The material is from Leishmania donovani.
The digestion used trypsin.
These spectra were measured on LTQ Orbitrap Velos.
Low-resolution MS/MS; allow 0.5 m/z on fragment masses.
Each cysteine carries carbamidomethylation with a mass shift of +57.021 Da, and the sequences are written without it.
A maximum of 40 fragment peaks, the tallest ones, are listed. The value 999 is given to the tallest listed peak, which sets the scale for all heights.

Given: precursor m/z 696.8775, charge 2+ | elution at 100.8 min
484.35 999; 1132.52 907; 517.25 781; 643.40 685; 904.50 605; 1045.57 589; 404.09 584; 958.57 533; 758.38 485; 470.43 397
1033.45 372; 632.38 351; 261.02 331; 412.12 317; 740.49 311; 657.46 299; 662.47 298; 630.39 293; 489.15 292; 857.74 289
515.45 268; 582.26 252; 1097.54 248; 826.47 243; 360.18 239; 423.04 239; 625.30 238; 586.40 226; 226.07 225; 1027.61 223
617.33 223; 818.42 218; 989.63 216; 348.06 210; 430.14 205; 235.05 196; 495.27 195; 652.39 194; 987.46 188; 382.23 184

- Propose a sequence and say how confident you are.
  {"YPSSTVQILGAEK": "99%"}

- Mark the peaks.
  404.09: y4
517.25: y5 +L
630.39: y6 +I
758.38: y7 +Q
958.57: y9 +TV
1045.57: y10 +S
1132.52: y11 +S
261.02: b2 +YP
348.06: b3 +S
989.63: b9
1027.61: y10-H2O
617.33: b6-H2O

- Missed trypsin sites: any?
  None present.

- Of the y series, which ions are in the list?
  y4, y5, y6, y7, y9, y10 and y11.

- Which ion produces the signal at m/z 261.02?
  Ion: b2. m/z: 261.02. Corresponds to the first 2 residues (YP), charge 1+.

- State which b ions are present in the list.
  b2, b3 and b9.